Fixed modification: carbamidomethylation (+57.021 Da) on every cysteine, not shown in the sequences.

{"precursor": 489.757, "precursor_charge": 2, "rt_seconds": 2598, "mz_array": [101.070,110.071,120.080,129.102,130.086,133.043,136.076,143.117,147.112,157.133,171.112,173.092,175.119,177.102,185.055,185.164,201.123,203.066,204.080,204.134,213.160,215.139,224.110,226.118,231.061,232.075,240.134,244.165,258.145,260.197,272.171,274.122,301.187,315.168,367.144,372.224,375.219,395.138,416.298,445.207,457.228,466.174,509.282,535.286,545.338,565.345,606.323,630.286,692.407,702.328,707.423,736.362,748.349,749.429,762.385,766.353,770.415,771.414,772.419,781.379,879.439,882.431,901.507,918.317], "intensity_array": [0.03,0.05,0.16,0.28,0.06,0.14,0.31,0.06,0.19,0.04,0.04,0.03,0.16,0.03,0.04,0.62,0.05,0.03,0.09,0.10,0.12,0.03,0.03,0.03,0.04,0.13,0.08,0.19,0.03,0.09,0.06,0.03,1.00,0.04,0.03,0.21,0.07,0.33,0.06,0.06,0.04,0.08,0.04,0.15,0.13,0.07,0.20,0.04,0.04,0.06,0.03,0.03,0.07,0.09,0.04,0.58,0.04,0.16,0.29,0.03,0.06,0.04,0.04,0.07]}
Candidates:
1. VICAYAPGK, probability 99%
Formula: C44H71N11O12S
Matched intensity: 62%
Bonds covered: 8 of 8
Protein match: Peptidase S1 domain-containing protein (g.30512, A0A1B6FZD3)
Precursor neutral mass: 977.499 Da
Residues the ladder does not order: none
Ions assigned:
129.10  y1-H2O
130.09  y1-NH3
133.04  immonium C(cam)
136.08  immonium Y
147.11  y1
185.16  a2
204.08  int(CA-CO)
204.13  y2
213.16  b2
226.12  int(APG)
232.08  int(CA)
274.12  int(IC)
301.19  y3
372.22  y4
395.14  int(CAY)
466.17  int(CAYA)
535.29  y5
606.32  y6
766.35  y7
879.44  y8

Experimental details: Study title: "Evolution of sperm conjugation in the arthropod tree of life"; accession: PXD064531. Experimental condition: organism: Cuerna striata; material: spermatostyles (pooled from several males); extract: SDS-PAGE gel slice, in-gel tryptic digest; fraction: gel slice 4. Protease: trypsin. Mass spectrometer used: Orbitrap Fusion Lumos.